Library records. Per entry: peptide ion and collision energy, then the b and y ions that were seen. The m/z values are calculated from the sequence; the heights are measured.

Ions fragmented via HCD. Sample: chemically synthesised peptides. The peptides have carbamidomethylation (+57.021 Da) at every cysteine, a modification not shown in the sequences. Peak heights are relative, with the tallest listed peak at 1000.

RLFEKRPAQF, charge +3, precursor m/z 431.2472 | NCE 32
166.0863|581 y1+, 270.1924|290 b2+, 294.1448|17 y2+, 373.7190|14 y6++, 415.7534|332 b6++
417.2609|377 b3+, 464.2798|72 b7++, 499.7983|736 b8++, 546.3035|365 b4+, 563.8276|1000 b9++
618.3358|34 y5+, 674.3984|54 b5+, 746.4308|32 y6+, 830.4995|11 b6+, 875.4734|6 y7+

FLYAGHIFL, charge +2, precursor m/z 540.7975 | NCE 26
132.1019|74 y1+, 261.1598|441 b2+, 279.1703|84 y2+, 401.7159|33 b7++, 410.7213|47 y7++
424.2231|43 b3+, 467.2633|33 y8++, 529.3133|37 y4+, 586.3348|89 y5+, 657.3719|208 y6+
689.3406|195 b6+, 802.4246|142 b7+, 820.4352|1000 y7+, 933.5193|108 y8+, 949.4930|59 b8+

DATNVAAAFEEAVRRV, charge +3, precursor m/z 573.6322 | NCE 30
118.0863|8 y1+, 187.0713|126 b2+, 288.1190|57 b3+, 365.2219|8 y6++, 402.1619|45 b4+
501.2303|56 b5+, 503.2774|31 y8++, 538.7960|83 y9++, 574.3146|392 y10++, 609.8331|1000 y11++
659.3673|333 y12++, 716.3888|425 y13++, 766.9126|377 y14++